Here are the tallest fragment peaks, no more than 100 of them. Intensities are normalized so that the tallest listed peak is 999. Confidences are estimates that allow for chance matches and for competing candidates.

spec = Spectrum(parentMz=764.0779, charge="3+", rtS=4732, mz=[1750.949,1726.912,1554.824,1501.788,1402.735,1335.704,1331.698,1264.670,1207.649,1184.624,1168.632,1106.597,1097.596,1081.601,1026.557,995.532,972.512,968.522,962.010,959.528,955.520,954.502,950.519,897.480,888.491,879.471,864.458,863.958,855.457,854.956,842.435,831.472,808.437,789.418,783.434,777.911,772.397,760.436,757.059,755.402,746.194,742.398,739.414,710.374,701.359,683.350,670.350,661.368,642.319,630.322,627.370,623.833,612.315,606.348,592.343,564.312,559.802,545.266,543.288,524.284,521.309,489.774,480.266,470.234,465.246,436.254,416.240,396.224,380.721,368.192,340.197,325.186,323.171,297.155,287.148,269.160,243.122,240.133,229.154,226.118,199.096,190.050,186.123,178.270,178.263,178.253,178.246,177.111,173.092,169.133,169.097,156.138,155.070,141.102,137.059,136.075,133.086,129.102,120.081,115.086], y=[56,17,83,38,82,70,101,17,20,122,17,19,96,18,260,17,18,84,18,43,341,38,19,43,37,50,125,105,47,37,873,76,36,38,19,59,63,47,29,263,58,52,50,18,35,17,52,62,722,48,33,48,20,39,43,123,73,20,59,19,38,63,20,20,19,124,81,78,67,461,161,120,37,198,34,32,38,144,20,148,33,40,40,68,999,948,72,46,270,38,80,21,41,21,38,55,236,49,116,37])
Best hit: GAPAAPVPQVAFSAALSLPRSEPG (very strong)
Elemental formula: C103H164N28O31
Calculated mass: 2289.2117 Da
Cleavages seen: 18 of 23
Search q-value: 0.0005
Taxon: Homo sapiens
Residues whose order the peaks leave open: G1-P3, R20-E22, P23-G24
Fragment ions: immonium F at 120.081 | AP-CO internal at 141.102 | AP internal at 169.097 | y2 at 173.092 | b3 at 226.118 | APA internal at 240.133 | a4 at 269.160 | b4 at 297.155 | VPQ internal at 325.186 | a5 at 340.197 | b5 at 368.192 | PQVA internal at 396.224 | PAAPV internal at 436.254 | b6 at 465.246 | PRSE internal at 470.234 | PVPQV internal at 521.309 | PQVAF internal at 543.288 | y5 at 545.266 | b7 at 564.312 | PVPQVA internal at 592.343 | PQVAFS internal at 630.322 | y6 at 642.319 | b8 at 661.368 | y15-H2O^2 at 742.398 | y7 at 755.402 | b9-NH3 at 772.397 | b9 at 789.418 | y8 at 842.435 | y17-H2O^2 at 854.956 | y17-H2O^2 13C at 855.457 | y17^2 at 863.958 | y17^2 13C at 864.458 | b10 at 888.491 | y9 at 955.520 | b11 at 959.528 | y19^2 at 962.010 | y10 at 1026.557 | y11 at 1097.596 | b12 at 1106.597 | y12 at 1184.624 | b14 at 1264.670 | y13 at 1331.698 | b15 at 1335.704 | y14 at 1402.735 | y15 at 1501.788 | y17 at 1726.912

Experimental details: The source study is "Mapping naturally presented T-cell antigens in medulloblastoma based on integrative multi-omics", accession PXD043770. This one is from Homo sapiens. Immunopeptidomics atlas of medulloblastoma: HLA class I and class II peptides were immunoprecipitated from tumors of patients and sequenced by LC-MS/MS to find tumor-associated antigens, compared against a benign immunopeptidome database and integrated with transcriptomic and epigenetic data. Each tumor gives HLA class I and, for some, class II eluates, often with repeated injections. Tissue lysed in CHAPS buffer; HLA-I (W6/32) and HLA-II (Tü39/L243) immunoaffinity purification, TFA elution, ultrafiltration; some ZipTip C18 desalted, others direct injection; label-free DDA on Orbitrap Fusion Lumos. The sample: material: brain tumor tissue; clinical group: medulloblastoma; extract: HLA class II immunoprecipitation (Tü39 and L243). Data were acquired on peptides that had not been treated with a protease. Which instrument and fragmentation? Orbitrap Fusion Lumos and HCD.